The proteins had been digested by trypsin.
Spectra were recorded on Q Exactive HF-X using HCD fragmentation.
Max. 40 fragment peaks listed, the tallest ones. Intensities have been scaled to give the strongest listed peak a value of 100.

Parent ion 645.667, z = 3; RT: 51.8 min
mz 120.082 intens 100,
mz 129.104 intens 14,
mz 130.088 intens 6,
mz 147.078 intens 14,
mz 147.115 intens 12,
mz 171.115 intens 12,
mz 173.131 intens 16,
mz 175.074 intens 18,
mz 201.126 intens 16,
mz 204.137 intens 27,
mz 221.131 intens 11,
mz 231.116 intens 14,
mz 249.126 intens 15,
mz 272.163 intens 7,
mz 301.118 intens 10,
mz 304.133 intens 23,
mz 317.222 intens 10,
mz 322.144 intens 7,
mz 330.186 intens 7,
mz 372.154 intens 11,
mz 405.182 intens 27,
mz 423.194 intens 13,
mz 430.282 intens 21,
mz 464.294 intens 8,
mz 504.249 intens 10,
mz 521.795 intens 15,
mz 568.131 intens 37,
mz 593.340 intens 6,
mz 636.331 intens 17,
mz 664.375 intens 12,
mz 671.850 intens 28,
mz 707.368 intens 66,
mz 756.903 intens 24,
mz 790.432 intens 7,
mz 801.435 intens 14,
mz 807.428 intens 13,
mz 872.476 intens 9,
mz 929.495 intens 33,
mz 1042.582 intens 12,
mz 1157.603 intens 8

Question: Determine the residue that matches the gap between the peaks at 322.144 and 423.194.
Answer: The gap equals 101.050 and corresponds to threonine (T), which has a residue mass of 101.048.

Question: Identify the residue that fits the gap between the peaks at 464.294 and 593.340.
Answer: The gap amounts to 129.046; the matching residue is glutamate (E) at residue mass 129.043.

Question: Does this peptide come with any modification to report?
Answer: Negative.

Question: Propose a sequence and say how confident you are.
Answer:
#1 SSFTVAANDLGAHAEFLGK, probability 99%

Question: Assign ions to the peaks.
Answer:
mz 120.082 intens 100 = imm(F),
mz 129.104 intens 14 = y1-18,
mz 130.088 intens 6 = y1-17,
mz 147.078 intens 14 = a2,
mz 147.115 intens 12 = y1,
mz 171.115 intens 12 = internal VA,
mz 173.131 intens 16 = internal TV-28,
mz 175.074 intens 18 = b2,
mz 201.126 intens 16 = internal TV,
mz 204.137 intens 27 = y2,
mz 221.131 intens 11 = internal FT-28,
mz 231.116 intens 14 = internal FT-18,
mz 249.126 intens 15 = internal FT,
mz 272.163 intens 7 = internal TVA,
mz 301.118 intens 10 = internal AND,
mz 304.133 intens 23 = b3-18,
mz 317.222 intens 10 = y3,
mz 322.144 intens 7 = b3,
mz 330.186 intens 7 = unknown,
mz 372.154 intens 11 = internal AAND,
mz 405.182 intens 27 = b4-18,
mz 423.194 intens 13 = b4,
mz 430.282 intens 21 = unknown,
mz 464.294 intens 8 = y4,
mz 504.249 intens 10 = b5-18,
mz 521.795 intens 15 = y10(2+),
mz 568.131 intens 37 = unknown,
mz 593.340 intens 6 = y5,
mz 636.331 intens 17 = y12(2+),
mz 664.375 intens 12 = y6,
mz 671.850 intens 28 = y13(2+),
mz 707.368 intens 66 = y14(2+),
mz 756.903 intens 24 = y15(2+),
mz 790.432 intens 7 = unknown,
mz 801.435 intens 14 = y7,
mz 807.428 intens 13 = y16(2+),
mz 872.476 intens 9 = y8,
mz 929.495 intens 33 = y9,
mz 1042.582 intens 12 = y10,
mz 1157.603 intens 8 = y11

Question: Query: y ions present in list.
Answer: y1, y2, y3, y4, y5, y6, y7, y8, y9, y10, y11, y12, y13, y14, y15 and y16.

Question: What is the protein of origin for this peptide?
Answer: Ornithine carbamoyltransferase (argF, A0AB35FXC5, Leuconostoc gelidum), residues 62 to 80.

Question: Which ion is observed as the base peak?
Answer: Peak m/z 120.082 -> imm(F): the immonium ion of phenylalanine.